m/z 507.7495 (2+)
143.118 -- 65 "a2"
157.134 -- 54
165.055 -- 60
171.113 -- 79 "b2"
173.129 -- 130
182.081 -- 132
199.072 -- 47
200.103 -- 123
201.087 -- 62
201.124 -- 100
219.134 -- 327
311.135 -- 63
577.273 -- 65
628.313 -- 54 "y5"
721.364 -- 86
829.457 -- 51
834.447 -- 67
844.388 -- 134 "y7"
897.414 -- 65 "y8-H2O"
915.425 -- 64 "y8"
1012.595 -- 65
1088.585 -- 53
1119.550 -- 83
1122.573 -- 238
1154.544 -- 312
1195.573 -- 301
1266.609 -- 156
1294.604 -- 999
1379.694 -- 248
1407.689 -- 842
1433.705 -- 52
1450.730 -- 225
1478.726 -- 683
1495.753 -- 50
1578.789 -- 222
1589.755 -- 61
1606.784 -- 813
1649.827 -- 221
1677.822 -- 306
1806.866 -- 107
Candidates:
  VATDMVIEH: 0.90
Modified residues: none | Elemental formula: C43H71N11O15S | Calculated monoisotopic mass: 1013.4852 Da | Mass error: -0.7 ppm | Bonds covered: 3 of 8 | From protein: Glutathione S-transferase C-terminal domain-containing protein (GSTCD, Q8NEC7) | Species: Homo sapiens | Order not fixed by the main ion series: T3-D4, M5-H9

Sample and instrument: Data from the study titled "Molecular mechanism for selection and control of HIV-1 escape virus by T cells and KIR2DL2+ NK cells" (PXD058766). Species listed for the study: Homo sapiens and Human immunodeficiency virus 1. Sample conditions: strain: CD4.221-C*12:02; material: B lymphoblastoid cells; treatment: HIV-1 NL4-3 PolV472A infection; genotype: virus Pol V472A mutant; time: 3 days post infection; extract: HLA class I peptides (W6/32 immunoprecipitation); fraction: even fraction pool. There was no protease digestion in this experiment. These spectra were measured on Q Exactive HF.